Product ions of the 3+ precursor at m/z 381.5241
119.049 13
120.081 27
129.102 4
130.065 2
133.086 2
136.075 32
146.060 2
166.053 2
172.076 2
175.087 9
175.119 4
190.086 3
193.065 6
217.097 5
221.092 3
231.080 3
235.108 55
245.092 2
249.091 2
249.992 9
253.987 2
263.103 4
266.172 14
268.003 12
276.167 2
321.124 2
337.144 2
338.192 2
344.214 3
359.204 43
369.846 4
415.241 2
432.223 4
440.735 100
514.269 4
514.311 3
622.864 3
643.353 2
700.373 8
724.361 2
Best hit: DFYGEVRTR - high
Modified residues: none
Matched intensity: 77%
Backbone bonds with an ion: 6 of 8
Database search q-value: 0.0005
Protein match: Phosphatidylinositol 3,4,5-trisphosphate 3-phosphatase and dual-specificity protein phosphatase PTEN (PTEN, P60484)
Residues: 153-161
Organism: Homo sapiens
Peak identities:
175.12 → y1
276.17 → y2
266.17 → y4^2+
359.20 → y6^2+
440.74 → y7^2+
514.27 → y8^2+
263.10 → b2
415.24 → y3-NH3
514.31 → y4-NH3
643.35 → y5-NH3
700.37 → y6-NH3
432.22 → y7-NH3^2+
245.09 → b2-H2O
235.11 → a2
221.09 → internal YG
120.08 → immonium F
136.08 → immonium Y

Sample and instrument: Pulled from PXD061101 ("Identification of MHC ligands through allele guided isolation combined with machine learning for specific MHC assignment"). Organism of origin: Homo sapiens. The study tests how the acetonitrile concentration used to elute MHC class I ligands from C18 cartridges changes which ligands are recovered, including modified peptides and allele-specific ligands. Immunoprecipitated MHC eluates from one cell line lysate were split and eluted with 5%, 20%, 35%, 50% acetonitrile or a sequential mix. The data also support a new MHC class I ligand prediction algorithm. Recorded for this sample: strain: LP-1; material: cell line MHC class I immunopeptides; extract: 35% acetonitrile C18 elution. A protease was not used on the sample before the peptides were measured. Precursors were fragmented using HCD; instrument: Q Exactive.